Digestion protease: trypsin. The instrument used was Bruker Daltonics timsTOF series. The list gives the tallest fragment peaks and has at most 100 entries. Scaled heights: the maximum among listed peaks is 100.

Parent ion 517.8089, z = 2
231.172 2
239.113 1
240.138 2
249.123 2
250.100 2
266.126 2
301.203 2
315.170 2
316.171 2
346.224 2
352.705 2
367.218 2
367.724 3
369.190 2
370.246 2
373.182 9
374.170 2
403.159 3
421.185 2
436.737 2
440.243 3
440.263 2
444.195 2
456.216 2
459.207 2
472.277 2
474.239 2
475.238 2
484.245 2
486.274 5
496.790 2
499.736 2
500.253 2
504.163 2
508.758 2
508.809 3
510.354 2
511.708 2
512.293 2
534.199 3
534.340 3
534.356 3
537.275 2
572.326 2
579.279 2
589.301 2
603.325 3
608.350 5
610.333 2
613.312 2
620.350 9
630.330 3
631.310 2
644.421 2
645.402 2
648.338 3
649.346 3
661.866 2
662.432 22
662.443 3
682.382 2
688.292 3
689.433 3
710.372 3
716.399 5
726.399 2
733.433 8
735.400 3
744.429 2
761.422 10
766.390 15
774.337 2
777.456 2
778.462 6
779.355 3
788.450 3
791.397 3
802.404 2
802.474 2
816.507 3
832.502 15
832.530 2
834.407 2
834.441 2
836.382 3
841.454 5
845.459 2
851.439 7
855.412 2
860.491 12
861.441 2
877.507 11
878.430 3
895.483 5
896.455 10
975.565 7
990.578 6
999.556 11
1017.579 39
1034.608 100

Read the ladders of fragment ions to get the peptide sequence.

The precursor m/z of 517.8089 at charge 2+ translates to a neutral mass of 1033.603 Da.

Start at 19.018 (water plus a proton) and follow the y series from the C-terminus:
y 534.340: +515.322 = a stretch of undetermined residues
y 662.432: +128.092 = K
y 777.456: +115.024 = D
Remaining mass between the last y ion and MH+: 257.15 = a gap (could be E + K, or R + T, in either order)

b ions read from the N-terminal end; the starting point is a proton (1.007):
b 373.182: +372.175 = maybe W + W
b 648.338: +275.156 = a gap (could be F + K, in either order)
b 761.422: +113.084 = L/I
b 860.491: +99.069 = V
Subtract the last b ion from the whole peptide (MH+, less water): 156.11 = R

Given the precursor mass, the b ion at 648.338 and the y ion at 534.340 break bonds that are 147.06 apart: F

These steps get as far as (257.15 Da)DKFLVR, leaving the gaps open. Each L may be isoleucine.

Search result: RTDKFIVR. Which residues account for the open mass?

RT weighs 257.149, for the gap of 257.15.
Calculated mass 1033.603 Da; observed 1033.603 Da.

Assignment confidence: confident, 99%
Peak annotations: y3-NH3 370.246, b3 373.182, b4-NH3 484.245, precursor-H2O²⁺ 508.809, y4 534.340, a5 620.350, b5-H2O 630.330, b5-NH3 631.310, y5-NH3 645.402, b5 648.338, y5 662.432, a6 733.433, b6 761.422, y6 777.456, a7 832.502, b7 860.491, precursor 1034.608